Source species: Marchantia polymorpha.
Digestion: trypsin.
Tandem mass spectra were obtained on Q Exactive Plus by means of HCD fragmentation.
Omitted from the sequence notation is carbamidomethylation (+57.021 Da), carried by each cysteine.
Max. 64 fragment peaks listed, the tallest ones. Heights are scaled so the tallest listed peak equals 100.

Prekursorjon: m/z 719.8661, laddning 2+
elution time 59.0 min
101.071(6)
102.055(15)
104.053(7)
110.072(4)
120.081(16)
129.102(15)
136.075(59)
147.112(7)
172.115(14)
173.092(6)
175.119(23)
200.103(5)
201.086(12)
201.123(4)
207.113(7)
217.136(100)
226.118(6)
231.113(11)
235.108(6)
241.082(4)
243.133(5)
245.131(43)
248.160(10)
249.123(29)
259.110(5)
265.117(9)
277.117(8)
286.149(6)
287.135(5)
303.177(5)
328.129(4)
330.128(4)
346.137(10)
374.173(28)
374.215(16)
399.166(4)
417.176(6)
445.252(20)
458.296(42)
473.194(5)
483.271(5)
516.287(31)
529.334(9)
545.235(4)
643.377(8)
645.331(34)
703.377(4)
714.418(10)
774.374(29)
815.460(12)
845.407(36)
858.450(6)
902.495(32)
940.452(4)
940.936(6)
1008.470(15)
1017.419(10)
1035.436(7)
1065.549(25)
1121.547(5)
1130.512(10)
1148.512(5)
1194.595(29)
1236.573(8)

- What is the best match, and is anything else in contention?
  MIEYSTANAPLTK (secure)

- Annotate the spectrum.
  {"y1": 147.112, "y2": 248.160, "y4": 458.296, "y5": 529.334, "y6": 643.377, "y7": 714.418, "y8": 815.460, "y9": 902.495, "y10": 1065.549, "y11": 1194.595, "b2": 245.131, "b3": 374.173, "y1-H2O": 129.102, "y12-H2O++": 645.331, "a2": 217.136, "internal TA": 173.092, "internal IE": 243.133, "internal TAN": 287.135, "immonium E": 102.055, "immonium M": 104.053, "immonium Y": 136.075}
Probable co-eluting peptide: EFSAQDNKDLYAEEAAAQR/3 at m/z 719.34, with y1 175.119, b2 277.117, y2 303.177, y3 374.215, y4 445.252, y5 516.287, y7 774.374, y8 845.407, y9 1008.470, b9 1035.436, b10 1148.512